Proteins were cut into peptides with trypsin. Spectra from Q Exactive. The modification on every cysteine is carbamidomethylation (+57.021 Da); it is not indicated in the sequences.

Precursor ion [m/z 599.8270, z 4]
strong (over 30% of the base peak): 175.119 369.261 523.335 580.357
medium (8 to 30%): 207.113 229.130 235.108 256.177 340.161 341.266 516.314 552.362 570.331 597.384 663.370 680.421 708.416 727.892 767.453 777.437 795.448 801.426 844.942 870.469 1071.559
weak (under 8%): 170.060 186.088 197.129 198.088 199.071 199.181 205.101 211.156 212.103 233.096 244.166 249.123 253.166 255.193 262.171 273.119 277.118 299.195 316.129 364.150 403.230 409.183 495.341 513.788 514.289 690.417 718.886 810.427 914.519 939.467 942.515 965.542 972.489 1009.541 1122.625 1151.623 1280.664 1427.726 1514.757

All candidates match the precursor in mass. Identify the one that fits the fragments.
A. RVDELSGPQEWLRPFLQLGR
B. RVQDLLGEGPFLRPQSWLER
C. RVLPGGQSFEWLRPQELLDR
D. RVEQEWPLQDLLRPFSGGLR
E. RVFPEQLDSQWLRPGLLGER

RVLPGGQSFEWLRPQELLDR (C).

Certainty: 0.99
Fragment assignments:
mz,ion
175.12,y1
186.09,int(GQ)
207.11,int(SF-28)
212.10,int(PGG)
235.11,int(SF)
249.12,int(FE-28)
253.17,b5-18^2
256.18,b2
262.17,b5^2
273.12,y2-17
277.12,int(FE)
316.13,int(EW)
340.16,int(PGGQ)
341.27,a3
364.15,int(SFE)
369.26,b3
403.23,y3
495.34,a5
513.79,y8^2
514.29,y8^2 13C
516.31,y4
523.34,b5
552.36,a6
570.33,y9^2
580.36,b6
663.37,y10^2
680.42,a7
708.42,b7
718.89,y11-18^2
727.89,y11^2
767.45,a8
777.44,b8-18
795.45,b8
801.43,y12^2
844.94,y13^2
870.47,y7
914.52,a9
942.52,b9
1009.54,y8-17
1071.56,b10
1122.63,y9-17